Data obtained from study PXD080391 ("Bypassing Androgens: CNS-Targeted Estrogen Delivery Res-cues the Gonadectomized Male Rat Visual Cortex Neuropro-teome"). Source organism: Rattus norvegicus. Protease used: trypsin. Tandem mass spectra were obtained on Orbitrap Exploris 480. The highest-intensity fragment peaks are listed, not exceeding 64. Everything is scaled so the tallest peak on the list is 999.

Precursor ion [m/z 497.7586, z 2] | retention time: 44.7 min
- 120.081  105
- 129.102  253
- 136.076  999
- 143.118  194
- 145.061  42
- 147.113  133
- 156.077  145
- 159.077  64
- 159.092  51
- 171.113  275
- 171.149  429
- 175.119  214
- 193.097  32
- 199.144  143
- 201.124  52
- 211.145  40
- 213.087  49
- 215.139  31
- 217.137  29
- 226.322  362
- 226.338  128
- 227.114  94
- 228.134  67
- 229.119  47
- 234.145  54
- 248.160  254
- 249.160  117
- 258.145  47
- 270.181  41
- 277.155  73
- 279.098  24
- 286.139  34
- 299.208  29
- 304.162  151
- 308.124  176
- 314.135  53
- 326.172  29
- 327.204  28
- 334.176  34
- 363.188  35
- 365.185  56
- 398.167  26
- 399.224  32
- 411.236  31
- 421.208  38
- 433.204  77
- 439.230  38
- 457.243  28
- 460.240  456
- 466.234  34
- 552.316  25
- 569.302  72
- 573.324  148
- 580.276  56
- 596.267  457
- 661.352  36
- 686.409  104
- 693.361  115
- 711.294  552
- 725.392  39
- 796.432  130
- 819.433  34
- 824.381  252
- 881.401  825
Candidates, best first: {"LGMLNTMSK": "90%"}
Calculated mass: 993.4987 Da
Matched intensity: 13%
Bonds covered: 7 of 8
Protein's organism: Rattus norvegicus
Order taken from the database: L1-G2
Peaks accounted for: 129.102 = y1-H2O | 143.118 = a2 | 147.113 = y1 | 171.113 = b2 | 234.145 = y2 | 365.185 = y3 | 466.234 = y4 | 580.276 = y5 | 693.361 = y6
Likely interfering peptide: LGLDYEER (2+, m/z 497.75): 175.119 = y1 | 304.162 = y2 | 399.224 = b4 | 433.204 = y3 | 596.267 = y4 | 711.294 = y5 | 824.381 = y6 | 881.401 = y7